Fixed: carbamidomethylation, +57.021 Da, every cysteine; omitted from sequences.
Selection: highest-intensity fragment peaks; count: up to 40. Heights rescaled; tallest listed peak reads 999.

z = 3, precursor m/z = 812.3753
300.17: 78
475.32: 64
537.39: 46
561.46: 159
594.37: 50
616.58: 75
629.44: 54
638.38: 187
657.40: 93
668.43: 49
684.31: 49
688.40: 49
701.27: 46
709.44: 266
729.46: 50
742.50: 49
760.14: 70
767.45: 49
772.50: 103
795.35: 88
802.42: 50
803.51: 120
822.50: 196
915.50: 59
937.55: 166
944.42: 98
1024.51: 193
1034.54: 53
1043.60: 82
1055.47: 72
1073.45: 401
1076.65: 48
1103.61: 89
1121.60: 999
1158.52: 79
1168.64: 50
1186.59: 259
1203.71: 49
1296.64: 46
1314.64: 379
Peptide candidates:
  DGVTFHN(+0.98)GDELQPSDIAYSVNR (90%)
Modified residues: deamidation on N7 | Chemical formula: C104H155N29O39 | Calculated mass: 2434.1037 Da | Backbone bonds with an ion: 13 of 21 | Observed mass: 2434.104 Da | Order not shown by the fragments: D1-T4, F5-H6, G8-D9, S19-R22
Peak assignments: 475.32: y4, 537.39: b10++, 561.46: y10++, 629.44: a6, 638.38: y5, 657.40: b6, 688.40: y18+++, 709.44: y6, 772.50: b7, 795.35: y14-NH3++ or y14-H2O++, 822.50: y7, 937.55: y8, 944.42: b9, 1024.51: y9, 1055.47: b10-H2O, 1073.45: b10, 1103.61: y10-H2O, 1121.60: y10, 1168.64: b11-H2O, 1186.59: b11, 1296.64: b12-H2O, 1314.64: b12

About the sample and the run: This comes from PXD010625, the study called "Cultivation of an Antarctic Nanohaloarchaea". Sample conditions: run type: fraction series; organism: Candidatus Nanohaloarchaeum antarcticus with Halorubrum lacusprofundi (enrichment co-culture); material: cells (whole cell protein extract); extract: SDS-PAGE gel slice, in-gel trypsin digest; fraction: gel slice 95-175 kDa. The proteins underwent trypsin digestion. Measured on Orbitrap Fusion Lumos. Fragments were measured at unit resolution, so match them within 0.5 m/z.